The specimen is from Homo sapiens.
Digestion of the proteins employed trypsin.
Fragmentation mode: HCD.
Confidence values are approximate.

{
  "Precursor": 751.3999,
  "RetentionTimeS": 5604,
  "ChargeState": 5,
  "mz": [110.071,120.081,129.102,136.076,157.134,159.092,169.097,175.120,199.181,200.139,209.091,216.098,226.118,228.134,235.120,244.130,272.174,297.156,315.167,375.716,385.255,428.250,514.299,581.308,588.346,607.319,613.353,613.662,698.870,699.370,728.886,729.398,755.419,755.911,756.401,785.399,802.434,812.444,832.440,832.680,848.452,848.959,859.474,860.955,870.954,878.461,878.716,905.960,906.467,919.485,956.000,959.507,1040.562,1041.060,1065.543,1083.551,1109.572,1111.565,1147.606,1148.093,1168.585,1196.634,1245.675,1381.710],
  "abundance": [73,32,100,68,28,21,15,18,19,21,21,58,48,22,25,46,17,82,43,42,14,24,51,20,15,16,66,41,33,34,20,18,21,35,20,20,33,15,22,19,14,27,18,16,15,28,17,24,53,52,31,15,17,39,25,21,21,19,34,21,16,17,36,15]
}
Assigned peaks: imm(H) = 110.071; imm(F) = 120.081; imm(Y) = 136.076; y1 = 175.120; b2-H2O = 226.118; b2 = 244.130; y2 = 272.174; b3-H2O = 297.156; b3 = 315.167; y6++ = 375.716; y3 = 385.255; b4 = 428.250; y4 = 514.299; y12++ = 728.886; b13++ = 755.911; y13++ = 802.434; b14++ = 812.444; y14++ = 870.954; y15++ = 919.485; y17++ = 1065.543
Best candidate: DKAILDIERPDLMIYEPHFTYSLLEHVELPR
Conf.: fairly confident
Modifications: none | Formula: C172H266N42O50S | Matched intensity: 39% | Bonds covered: 14 of 30 | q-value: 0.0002 | From protein: Dematin (DMTN, Q08495) | Protein positions: 50-80